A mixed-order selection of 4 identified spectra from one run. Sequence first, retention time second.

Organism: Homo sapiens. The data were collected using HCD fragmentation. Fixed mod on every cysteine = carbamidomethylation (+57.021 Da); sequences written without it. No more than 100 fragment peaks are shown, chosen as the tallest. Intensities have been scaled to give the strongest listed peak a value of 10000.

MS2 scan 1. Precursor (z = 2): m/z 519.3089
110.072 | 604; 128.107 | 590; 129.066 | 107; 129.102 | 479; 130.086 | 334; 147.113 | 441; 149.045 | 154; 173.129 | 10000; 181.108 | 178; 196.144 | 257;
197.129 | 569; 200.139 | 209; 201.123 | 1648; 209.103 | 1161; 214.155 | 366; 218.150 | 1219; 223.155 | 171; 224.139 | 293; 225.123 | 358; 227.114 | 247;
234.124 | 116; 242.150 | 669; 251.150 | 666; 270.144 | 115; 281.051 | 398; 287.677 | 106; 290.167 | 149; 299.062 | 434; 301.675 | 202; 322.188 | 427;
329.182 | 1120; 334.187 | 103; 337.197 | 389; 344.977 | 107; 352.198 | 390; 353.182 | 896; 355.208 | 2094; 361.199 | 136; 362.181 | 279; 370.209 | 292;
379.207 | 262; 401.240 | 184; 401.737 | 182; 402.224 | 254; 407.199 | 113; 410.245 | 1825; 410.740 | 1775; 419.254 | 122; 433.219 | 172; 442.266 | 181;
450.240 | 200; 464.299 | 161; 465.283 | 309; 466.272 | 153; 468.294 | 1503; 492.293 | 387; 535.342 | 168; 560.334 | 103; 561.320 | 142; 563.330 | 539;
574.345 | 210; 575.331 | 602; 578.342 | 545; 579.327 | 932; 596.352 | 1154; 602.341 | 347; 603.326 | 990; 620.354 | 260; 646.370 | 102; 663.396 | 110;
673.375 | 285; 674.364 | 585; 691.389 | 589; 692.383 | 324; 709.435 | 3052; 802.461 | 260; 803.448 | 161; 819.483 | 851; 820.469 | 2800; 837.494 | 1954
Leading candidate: SIQLQLHAK
Estimated probability: 99%
Annotated peaks: 147.11 is y1 +K, 218.15 is y2 +A, 355.21 is y3 +H, 468.29 is y4 +L, 596.35 is y5 +Q, 709.44 is y6 +L, 837.49 is y7 +Q, 419.25 is y7^2, 201.12 is b2 +SI, 329.18 is b3 +Q, 442.27 is b4 +L, 820.47 is b7 +QLH, 410.74 is b7^2, 129.10 is y1-H2O, 130.09 is y1-NH3, 200.14 is y2-H2O, 337.20 is y3-H2O, 579.33 is y5-NH3, 290.17 is y5-NH3^2, 802.46 is b7-H2O, 803.45 is b7-NH3, 401.74 is b7-H2O^2, 402.22 is b7-NH3^2, 173.13 is a2, 181.11 is internal-HA-CO, 209.10 is internal-HA, 214.16 is internal-IQ-CO, 223.16 is internal-LH-CO, 242.15 is internal-IQ, 251.15 is internal-LH, 322.19 is internal-LHA, 370.21 is internal-QLQ, 379.21 is internal-QLH, 492.29 is internal-LQLH, 110.07 is H immonium
Retention time: 34.0 min

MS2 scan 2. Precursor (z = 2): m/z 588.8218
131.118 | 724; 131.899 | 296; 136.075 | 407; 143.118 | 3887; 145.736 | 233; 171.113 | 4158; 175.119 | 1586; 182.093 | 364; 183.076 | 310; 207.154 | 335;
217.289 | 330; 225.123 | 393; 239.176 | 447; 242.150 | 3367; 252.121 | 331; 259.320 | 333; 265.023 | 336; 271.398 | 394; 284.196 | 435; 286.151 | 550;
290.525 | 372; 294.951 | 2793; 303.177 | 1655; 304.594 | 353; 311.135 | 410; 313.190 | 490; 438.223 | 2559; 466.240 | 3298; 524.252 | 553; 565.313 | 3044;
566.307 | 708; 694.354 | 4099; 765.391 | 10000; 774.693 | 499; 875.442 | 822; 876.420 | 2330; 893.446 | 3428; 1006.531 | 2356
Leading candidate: AVLQAEVYGAR
Estimated probability: 99%
Annotated peaks: 175.12 is y1 +R, 303.18 is y3 +GA, 466.24 is y4 +Y, 565.31 is y5 +V, 694.35 is y6 +E, 765.39 is y7 +A, 893.45 is y8 +Q, 1006.53 is y9 +L, 171.11 is b2 +AV, 284.20 is b3 +L, 286.15 is y3-NH3, 875.44 is y8-H2O, 876.42 is y8-NH3, 438.22 is y8-H2O^2, 143.12 is a2, 242.15 is internal-LQ, 136.08 is Y immonium
Retention time: 36.4 min

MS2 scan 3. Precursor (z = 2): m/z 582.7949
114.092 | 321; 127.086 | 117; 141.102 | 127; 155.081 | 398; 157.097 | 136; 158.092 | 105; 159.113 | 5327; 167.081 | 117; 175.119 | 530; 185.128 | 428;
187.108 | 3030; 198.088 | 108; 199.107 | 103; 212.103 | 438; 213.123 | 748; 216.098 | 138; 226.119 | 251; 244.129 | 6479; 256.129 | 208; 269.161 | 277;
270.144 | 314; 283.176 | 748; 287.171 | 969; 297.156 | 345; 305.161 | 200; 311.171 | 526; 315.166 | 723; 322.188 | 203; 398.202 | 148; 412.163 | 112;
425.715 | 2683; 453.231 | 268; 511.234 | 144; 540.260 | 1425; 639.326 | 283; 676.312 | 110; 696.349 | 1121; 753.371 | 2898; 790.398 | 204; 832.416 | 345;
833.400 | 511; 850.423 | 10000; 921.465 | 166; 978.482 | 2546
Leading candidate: SVGAPGGVSMFR
Estimated probability: 99%
Annotated peaks: 175.12 is y1 +R, 322.19 is y2 +F, 453.23 is y3 +M, 540.26 is y4 +S, 639.33 is y5 +V, 696.35 is y6 +G, 753.37 is y7 +G, 850.42 is y8 +P, 425.72 is y8^2, 921.47 is y9 +A, 978.48 is y10 +G, 187.11 is b2 +SV, 244.13 is b3 +G, 315.17 is b4 +A, 158.09 is y1-NH3, 305.16 is y2-NH3, 832.42 is y8-H2O, 833.40 is y8-NH3, 226.12 is b3-H2O, 297.16 is b4-H2O, 159.11 is a2, 287.17 is a4, 127.09 is internal-PG-CO, 155.08 is internal-PG, 157.10 is internal-VG, 212.10 is internal-PGG, 311.17 is internal-PGGV, 398.20 is internal-PGGVS
Retention time: 41.6 min

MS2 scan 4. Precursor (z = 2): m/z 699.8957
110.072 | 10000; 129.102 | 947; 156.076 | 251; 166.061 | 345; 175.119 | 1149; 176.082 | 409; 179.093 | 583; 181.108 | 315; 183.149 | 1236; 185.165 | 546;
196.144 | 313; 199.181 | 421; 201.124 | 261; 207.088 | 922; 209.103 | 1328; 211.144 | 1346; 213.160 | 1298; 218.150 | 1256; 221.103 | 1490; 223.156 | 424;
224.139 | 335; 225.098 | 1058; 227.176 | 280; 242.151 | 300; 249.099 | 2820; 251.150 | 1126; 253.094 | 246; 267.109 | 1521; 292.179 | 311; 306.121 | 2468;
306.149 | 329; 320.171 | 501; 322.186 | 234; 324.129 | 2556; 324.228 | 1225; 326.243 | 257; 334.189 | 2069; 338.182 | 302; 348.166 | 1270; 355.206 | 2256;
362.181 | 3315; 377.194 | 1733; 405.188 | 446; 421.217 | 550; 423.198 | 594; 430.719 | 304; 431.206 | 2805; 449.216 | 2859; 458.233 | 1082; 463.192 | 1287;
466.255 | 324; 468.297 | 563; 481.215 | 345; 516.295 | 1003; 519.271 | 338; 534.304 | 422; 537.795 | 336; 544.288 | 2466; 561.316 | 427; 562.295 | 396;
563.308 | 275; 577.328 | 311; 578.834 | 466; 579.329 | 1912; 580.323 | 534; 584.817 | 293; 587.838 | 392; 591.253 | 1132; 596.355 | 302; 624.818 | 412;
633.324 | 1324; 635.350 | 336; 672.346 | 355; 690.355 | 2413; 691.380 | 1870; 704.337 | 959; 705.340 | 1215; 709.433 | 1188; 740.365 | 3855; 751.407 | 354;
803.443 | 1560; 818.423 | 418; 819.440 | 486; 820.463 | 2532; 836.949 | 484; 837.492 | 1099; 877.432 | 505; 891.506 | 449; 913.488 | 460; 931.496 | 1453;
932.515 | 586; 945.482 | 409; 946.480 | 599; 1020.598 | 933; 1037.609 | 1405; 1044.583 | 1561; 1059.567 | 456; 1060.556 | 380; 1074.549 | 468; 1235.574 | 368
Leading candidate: [Gln->pyro-Glu]-QLHSIQLQLHAK
Estimated probability: 99%
Annotated peaks: 218.15 is y2 +AK, 355.21 is y3 +H, 468.30 is y4 +L, 596.36 is y5 +Q, 709.43 is y6 +L, 837.49 is y7 +Q, 1037.61 is y9 +SI, 587.84 is y10^2 +H, 362.18 is b3 +[Gln->pyro-Glu]-QLH, 449.22 is b4 +S, 562.30 is b5 +I, 690.36 is b6 +Q, 803.44 is b7 +L, 931.50 is b8 +Q, 466.26 is b8^2, 1044.58 is b9 +L, 129.10 is y1-H2O, 201.12 is y2-NH3, 338.18 is y3-NH3, 579.33 is y5-NH3, 820.46 is y7-NH3, 1020.60 is y9-NH3, 578.83 is y10-H2O^2, 431.21 is b4-H2O, 544.29 is b5-H2O, 672.35 is b6-H2O, 913.49 is b8-H2O, 334.19 is a3, 421.22 is a4, 534.30 is a5, 691.38 is p-NH3^2, 181.11 is internal-HA-CO, 207.09 is internal-HS-H2O, 209.10 is internal-HA, 223.16 is internal-LH-CO, 225.10 is internal-HS, 242.15 is internal-IQ, 251.15 is internal-LH, 322.19 is internal-LHA, 110.07 is H immonium
Retention time: 46.8 min